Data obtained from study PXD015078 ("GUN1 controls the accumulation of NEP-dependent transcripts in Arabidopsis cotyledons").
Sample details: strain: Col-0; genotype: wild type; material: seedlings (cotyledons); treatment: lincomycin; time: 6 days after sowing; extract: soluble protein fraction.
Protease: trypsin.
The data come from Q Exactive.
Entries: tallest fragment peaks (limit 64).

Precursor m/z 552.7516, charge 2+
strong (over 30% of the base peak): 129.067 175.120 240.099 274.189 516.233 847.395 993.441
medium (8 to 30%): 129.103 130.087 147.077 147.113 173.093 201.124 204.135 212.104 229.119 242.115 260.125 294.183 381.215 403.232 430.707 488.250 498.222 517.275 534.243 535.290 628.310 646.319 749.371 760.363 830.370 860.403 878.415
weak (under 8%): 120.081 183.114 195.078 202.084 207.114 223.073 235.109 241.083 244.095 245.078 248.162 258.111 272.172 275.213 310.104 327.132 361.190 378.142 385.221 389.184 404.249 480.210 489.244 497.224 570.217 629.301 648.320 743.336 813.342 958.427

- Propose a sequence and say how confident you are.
  EQSNENEVR
Confidence: 0.99

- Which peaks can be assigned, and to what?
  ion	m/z
y1+	175.120
b2-H2O+	240.099
b2-NH3+	241.083
b2+	258.111
y2+	274.189
b3-H2O+	327.132
y3-H2O+	385.221
y3+	403.232
y4+	517.275
b5-H2O+	570.217
y5-H2O+	628.310
y5+	646.319
y6-NH3+	743.336
y6+	760.363
y7-NH3+	830.370
y7+	847.395
y8-NH3+	958.427

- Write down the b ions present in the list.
  b2.

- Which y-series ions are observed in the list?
  y1, y2, y3, y4, y5, y6 and y7.

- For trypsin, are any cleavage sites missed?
  No.

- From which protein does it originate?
  Imidazole glycerol phosphate synthase hisHF, chloroplastic (HISN4, Q9SZ30), residues 310 to 318; number of other genes with the same peptide: 2.